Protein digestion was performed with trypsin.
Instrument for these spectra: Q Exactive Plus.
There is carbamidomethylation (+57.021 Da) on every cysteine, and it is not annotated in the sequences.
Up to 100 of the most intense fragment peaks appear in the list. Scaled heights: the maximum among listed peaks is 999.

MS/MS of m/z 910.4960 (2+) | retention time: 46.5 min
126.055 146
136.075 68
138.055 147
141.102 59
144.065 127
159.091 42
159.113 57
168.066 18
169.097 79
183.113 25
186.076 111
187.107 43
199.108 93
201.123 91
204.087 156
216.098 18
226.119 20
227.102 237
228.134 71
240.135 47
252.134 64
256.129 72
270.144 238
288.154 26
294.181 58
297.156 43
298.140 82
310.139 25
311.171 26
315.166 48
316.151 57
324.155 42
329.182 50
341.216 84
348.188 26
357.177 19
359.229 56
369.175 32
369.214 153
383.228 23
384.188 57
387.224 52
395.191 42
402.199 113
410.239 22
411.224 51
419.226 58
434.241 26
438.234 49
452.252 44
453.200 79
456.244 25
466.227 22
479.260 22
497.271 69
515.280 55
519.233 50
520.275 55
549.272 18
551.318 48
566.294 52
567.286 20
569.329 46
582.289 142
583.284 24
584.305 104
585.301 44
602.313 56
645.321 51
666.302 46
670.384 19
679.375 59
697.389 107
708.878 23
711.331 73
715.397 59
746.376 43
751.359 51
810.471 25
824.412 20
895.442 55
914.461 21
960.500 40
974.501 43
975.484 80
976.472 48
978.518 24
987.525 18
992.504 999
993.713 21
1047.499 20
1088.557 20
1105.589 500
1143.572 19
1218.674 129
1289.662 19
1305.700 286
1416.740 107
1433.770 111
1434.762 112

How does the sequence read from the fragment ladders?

The precursor ion (m/z 910.4960, charge 2+) has a neutral mass of 1818.977 Da.

The y-ion series, read from the C-terminus, with a start of 19.018 (water plus a proton):
y? 348.188: +329.170 = a gap that this step does not resolve
y? 419.226: +71.038 = A
y? 582.289: +163.063 = Y
y? 711.331: +129.042 = E
y? 824.412: +113.081 = L/I
y? 895.442: +71.030 = A
y? 992.504: +97.062 = P
y? 1105.589: +113.085 = L/I
y? 1218.674: +113.085 = L/I
y? 1305.700: +87.026 = S
y? 1433.770: +128.070 = Q
Delta (MH+ - last y): 386.21 = a gap that this step does not resolve

The b ions, taken from the N-terminus, build up from a proton (1.007):
b2 201.123: +200.116 = a gap that fits L/I + S, or T + V (order open)
b3 288.154: +87.031 = S
b4 387.224: +99.070 = V
b5 515.280: +128.056 = Q
b6 602.313: +87.033 = S
b7 715.397: +113.084 = L/I

From these steps alone: [gap 200.116]SVQSLLPALEYA[gap 329.170]. Mass does not tell L from I, so L stands for either.

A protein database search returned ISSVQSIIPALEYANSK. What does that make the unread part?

The gap of 200.116 is IS, calculated 200.116.
The gap of 329.170 is NSK, calculated 329.170.
The whole peptide comes to 1818.973 Da, against 1818.977 measured.

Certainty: 99%
Peak annotations: 136.075 = imm(Y), 141.102 = internal PA-CO, 159.113 = internal SV-CO, 169.097 = internal PA, 183.113 = b2-H2O, 187.107 = internal SV, 201.123 = b2, 216.098 = internal QS, 228.134 = internal VQ, 270.144 = b3-H2O, 288.154 = b3, 297.156 = internal SVQ-H2O, 311.171 = internal QSI-H2O, 315.166 = internal SVQ, 329.182 = internal QSI, 348.188 = y3, 359.229 = a4, 369.214 = b4-H2O, 387.224 = b4, 402.199 = y4-NH3, 411.224 = internal PALE, 419.226 = y4, 497.271 = b5-H2O, 515.280 = b5, 582.289 = y5, 584.305 = b6-H2O, 602.313 = b6, 645.321 = internal PALEYA, 697.389 = b7-H2O, 708.878 = y13-NH3 2+, 711.331 = y6, 715.397 = b7, 810.471 = b8-H2O, 824.412 = y7, 895.442 = y8, 974.501 = y9-H2O, 975.484 = y9-NH3, 992.504 = y9, 1088.557 = y10-NH3, 1105.589 = y10, 1218.674 = y11, 1305.700 = y12, 1416.740 = y13-NH3, 1433.770 = y13, 1434.762 = y13 13C